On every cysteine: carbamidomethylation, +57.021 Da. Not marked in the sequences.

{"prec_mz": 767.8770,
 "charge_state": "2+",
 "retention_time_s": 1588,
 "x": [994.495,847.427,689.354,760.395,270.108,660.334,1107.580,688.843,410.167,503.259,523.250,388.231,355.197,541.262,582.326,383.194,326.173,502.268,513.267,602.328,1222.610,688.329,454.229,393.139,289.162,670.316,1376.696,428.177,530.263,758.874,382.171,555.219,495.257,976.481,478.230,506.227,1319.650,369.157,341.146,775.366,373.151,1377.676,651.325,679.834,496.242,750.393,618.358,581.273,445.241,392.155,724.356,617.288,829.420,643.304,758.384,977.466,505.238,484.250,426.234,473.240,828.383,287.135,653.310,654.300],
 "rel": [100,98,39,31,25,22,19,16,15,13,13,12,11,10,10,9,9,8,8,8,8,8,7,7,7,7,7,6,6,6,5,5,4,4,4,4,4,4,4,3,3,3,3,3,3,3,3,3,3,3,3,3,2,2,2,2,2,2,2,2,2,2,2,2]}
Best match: SAGPDLFSASVDVNR
Match probability: 0.99
Modifications: none; Molecular formula: C65H103N19O24; Precursor error: -1.9 ppm; Intensity explained: 82%; Backbone bonds with an ion: 13 of 14; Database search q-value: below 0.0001; Protein: Replication-associated recombination protein A (MXAN_2846, Q1D8G6); Protein's organism: Myxococcus xanthus; Neutral mass: 1533.739 Da; Order not fixed by the main ion series: N14-R15
Marked peaks: 270.11 -> internal GPD; 289.16 -> y2; 326.17 -> internal PDL; 341.15 -> internal AGPD; 383.19 -> internal GPDL; 388.23 -> y3; 410.17 -> b5-H2O; 428.18 -> b5; 473.24 -> internal PDLF; 503.26 -> y4; 513.27 -> a6; 523.25 -> b6-H2O; 541.26 -> b6; 602.33 -> y5; 651.33 -> y12-H2O 2+; 660.33 -> y12 2+; 670.32 -> b7-H2O; 679.83 -> y13-H2O 2+; 688.33 -> b7; 688.84 -> y13 2+; 689.35 -> y6; 724.36 -> y14 2+; 758.87 -> prec-H2O 2+; 760.40 -> y7; 775.37 -> b8; 828.38 -> b9-H2O; 829.42 -> y8-H2O; 847.43 -> y8; 976.48 -> y9-H2O; 977.47 -> y9-NH3; 994.50 -> y9; 1107.58 -> y10; 1222.61 -> y11; 1319.65 -> y12; 1376.70 -> y13

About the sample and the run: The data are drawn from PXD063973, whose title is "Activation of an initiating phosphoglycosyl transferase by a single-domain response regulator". This sample is of Myxococcus xanthus DK 1622 origin. Sample details: strain: DK1622 background; material: cells. Protease: trypsin. Tandem mass spectra were obtained on Orbitrap Exploris 480 by means of HCD fragmentation.